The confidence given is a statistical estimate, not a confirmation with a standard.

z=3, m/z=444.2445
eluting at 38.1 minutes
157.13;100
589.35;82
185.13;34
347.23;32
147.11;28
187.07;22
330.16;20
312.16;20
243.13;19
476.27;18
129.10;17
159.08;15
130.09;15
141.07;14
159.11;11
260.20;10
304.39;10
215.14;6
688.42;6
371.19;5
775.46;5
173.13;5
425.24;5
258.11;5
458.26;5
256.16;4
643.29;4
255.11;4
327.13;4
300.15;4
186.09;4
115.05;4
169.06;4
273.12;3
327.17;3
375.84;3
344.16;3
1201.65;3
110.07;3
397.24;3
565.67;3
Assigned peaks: 157.13 a2, 589.35 y5, 185.13 b2, 347.23 y3, 147.11 y1, 187.07 int. AD, 330.16 int. LES, 312.16 int. LES-H2O, 243.13 int. LE, 476.27 y4, 129.10 y1-H2O, 159.08 int. AD-CO, 130.09 y1-NH3, 260.20 y2, 215.14 int. LE-CO, 688.42 y6, 371.19 b4, 775.46 y7, 258.11 int. ADA, 458.26 y4-H2O, 256.16 b3, 643.29 b7, 255.11 int. ANS-H2O, 300.15 int. LAD, 186.09 int. AN, 273.12 int. ANS
Best hit: ALADANSVLESIK (99%)
Mods: none | Molecular formula: C57H99N15O21 | Monoisotopic mass: 1329.7140 Da | Bond coverage: 10 of 12 | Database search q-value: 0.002 | Order taken from the database: A1-L2, A5-N6

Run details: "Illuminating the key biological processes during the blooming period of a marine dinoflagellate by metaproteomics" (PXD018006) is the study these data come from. Derived from Prorocentrum donghaiense. Recorded for this sample: material: cells (field phytoplankton); setting: coastal sea, dinoflagellate bloom area; extract: tryptic peptides, high-pH reversed-phase fraction. The digestion used trypsin. The mass spectrometer used was Q Exactive HF, with HCD as the fragmentation method.